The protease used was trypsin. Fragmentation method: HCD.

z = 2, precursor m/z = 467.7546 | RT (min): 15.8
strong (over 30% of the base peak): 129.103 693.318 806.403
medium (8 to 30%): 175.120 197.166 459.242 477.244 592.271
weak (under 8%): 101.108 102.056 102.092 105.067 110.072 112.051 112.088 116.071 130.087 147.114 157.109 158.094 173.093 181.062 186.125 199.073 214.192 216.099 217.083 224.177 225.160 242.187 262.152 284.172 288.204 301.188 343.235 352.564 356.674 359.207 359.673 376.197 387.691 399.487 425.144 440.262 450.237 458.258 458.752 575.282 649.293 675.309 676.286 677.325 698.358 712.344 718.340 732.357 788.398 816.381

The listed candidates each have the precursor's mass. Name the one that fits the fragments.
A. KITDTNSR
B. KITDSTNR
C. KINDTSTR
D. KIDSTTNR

Answer: A
b and y ions matched: 10 for A, 8 for B, 4 for C and 4 for D.

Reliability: 99%
Peak annotations:
- y(6)+, 693.318
- y(7)+, 806.403
- y(4)+, 477.244
- precursor-NH3++, 459.242
- y(5)+, 592.271
- y(1)+, 175.120
- b(2)+, 242.187
- a(1)+, 101.108
- precursor-H2O++, 458.752
- b(2)-H2O+, 224.177
- a(2)+, 214.192
- b(4)+, 458.258
- b(2)-NH3+, 225.160
- y(6)-H2O+, 675.309
- immonium R-NH3, 112.088
- y(1)-NH3+, 158.094
- int TN, 216.099
- y(6)-NH3+, 676.286
- y(2)+, 262.152
- y(7)-H2O+, 788.398
- int TD, 217.083
- y(1)-H2O+, 157.109
- int TD-H2O, 199.073
- b(3)+, 343.235
- y(3)+, 376.197